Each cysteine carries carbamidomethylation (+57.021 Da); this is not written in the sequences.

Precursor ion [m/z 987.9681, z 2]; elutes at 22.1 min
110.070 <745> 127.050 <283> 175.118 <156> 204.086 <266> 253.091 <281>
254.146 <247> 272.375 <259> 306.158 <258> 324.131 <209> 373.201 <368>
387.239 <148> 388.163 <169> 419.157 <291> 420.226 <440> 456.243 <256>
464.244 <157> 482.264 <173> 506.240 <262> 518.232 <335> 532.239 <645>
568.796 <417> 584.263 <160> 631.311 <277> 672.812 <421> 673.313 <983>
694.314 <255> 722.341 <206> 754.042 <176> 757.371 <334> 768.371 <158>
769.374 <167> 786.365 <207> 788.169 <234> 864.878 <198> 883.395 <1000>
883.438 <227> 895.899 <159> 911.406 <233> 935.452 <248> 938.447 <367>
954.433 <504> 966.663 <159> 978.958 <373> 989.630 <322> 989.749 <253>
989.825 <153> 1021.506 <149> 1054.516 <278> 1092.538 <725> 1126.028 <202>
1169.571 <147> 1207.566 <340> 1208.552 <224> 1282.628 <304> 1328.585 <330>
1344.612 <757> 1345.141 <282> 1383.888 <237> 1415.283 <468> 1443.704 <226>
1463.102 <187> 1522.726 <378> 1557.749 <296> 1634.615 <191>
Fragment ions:
| m/z | ion |
|---|---|
| 175.118 | y1+ +R |
| 306.158 | y2+ +M |
| 506.240 | y4+ +AE |
| 694.314 | y6+ +TS |
| 1021.506 | y9+ +VEV |
| 1092.538 | y10+ +A |
| 1207.566 | y11+ +D |
| 1344.612 | y12+ +H |
| 672.812 | y12++ |
| 1443.704 | y13+ +V |
| 722.341 | y13++ |
| 895.899 | y16++ +SEM |
| 532.239 | b5+ |
| 631.311 | b6+ +V |
| 768.371 | b7+ +H |
| 883.395 | b8+ +D |
| 954.433 | b9+ +A |
| 254.146 | b3-H2O+ |
| 1522.726 | b15-H2O+ |
| 978.958 | precursor-H2O++ |
| 253.091 | HD internal |
| 324.131 | HDA internal |
| 419.157 | ASEM internal |
| 110.070 | imm H |
Likeliest peptide: IASEMVHDAVEVTSAEMR
Certainty: 0.99
Molecular formula: C81H135N23O30S2 | Calculated monoisotopic mass: 1973.9187 Da | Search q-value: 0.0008 | Organism: Equus caballus | Observed mass: 1973.922 Da

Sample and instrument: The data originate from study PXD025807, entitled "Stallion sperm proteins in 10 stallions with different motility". Taxonomy: Equus caballus. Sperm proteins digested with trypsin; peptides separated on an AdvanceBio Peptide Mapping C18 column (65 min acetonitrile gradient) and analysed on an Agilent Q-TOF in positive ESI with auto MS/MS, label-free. Experimental condition: material: spermatozoa; method: reversed-phase UHPLC, positive ESI, Q-TOF, auto MS/MS, label-free. Digestion: trypsin. Precursors were fragmented using CID.